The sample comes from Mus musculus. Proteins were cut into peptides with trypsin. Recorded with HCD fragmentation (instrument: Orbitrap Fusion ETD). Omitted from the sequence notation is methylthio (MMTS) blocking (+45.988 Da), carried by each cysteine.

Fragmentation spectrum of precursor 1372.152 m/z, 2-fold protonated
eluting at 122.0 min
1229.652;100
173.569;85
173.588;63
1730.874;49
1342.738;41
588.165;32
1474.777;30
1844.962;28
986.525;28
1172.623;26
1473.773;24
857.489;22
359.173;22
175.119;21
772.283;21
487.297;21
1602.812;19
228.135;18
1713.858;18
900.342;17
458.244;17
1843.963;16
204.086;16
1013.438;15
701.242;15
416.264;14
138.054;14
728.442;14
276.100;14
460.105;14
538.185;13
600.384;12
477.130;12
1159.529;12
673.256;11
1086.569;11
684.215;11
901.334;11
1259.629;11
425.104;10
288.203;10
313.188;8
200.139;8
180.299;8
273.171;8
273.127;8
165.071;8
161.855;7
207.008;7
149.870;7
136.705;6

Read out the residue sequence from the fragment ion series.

For precursor m/z 1372.152 and charge 2+: neutral mass 2742.289 Da.

y fragments, read from the C-terminus, starting with one water and one proton (19.018):
y1 175.119: +156.101 = R
y2 288.203: +113.084 = L/I
y3 416.264: +128.061 = Q
y4 487.297: +71.033 = A
y5 600.384: +113.087 = L/I
y6 728.442: +128.058 = Q
y7 857.489: +129.047 = E
y8 986.525: +129.036 = E
y 1172.623: +186.098 = possibly W, or S + V (order not shown)
y 1229.652: +57.029 = G
y 1342.738: +113.086 = L/I
y 1473.773: +131.035 = M
y 1602.812: +129.039 = E
y 1730.874: +128.062 = Q
y 1843.963: +113.089 = L/I
The gap from the last y ion to the whole peptide (MH+) is 899.33, which corresponds to a stretch of undetermined residues

Reading from the N-terminal end, the b series starts at a proton (1.007):
b 460.105: +459.098 = a stretch of undetermined residues
b 588.165: +128.060 = Q
b 701.242: +113.077 = L/I
b 772.283: +71.041 = A
b 900.342: +128.059 = Q
b 1013.438: +113.096 = L/I

From these steps alone: [459.098]QLAQLQEMLG[186.098]EEQLAQLR. Any L could be I.

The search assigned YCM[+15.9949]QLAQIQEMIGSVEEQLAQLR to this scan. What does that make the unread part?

459.098: YC[+45.9877]M[+15.9949], 459.096 by calculation
186.098: SV, 186.100 by calculation
The whole peptide comes to 2742.285 Da, against 2742.289 measured.

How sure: 99%
Peak labels:
y1: 175.119
int(M[+15.9949]Q): 276.100
y2: 288.203
int(QLA): 313.188
y3: 416.264
b3: 460.105
y4: 487.297
int(CM[+15.9949]QL): 538.185
b4: 588.165
y5: 600.384
b5-NH3: 684.215
b5: 701.242
y6: 728.442
b6: 772.283
y7: 857.489
b7: 900.342
y8: 986.525
b8: 1013.438
y10: 1172.623
y11: 1229.652
y12: 1342.738
y13: 1473.773
y13 isotope: 1474.777
y14: 1602.812
y15-NH3: 1713.858
y15: 1730.874
y16: 1843.963
y16 isotope: 1844.962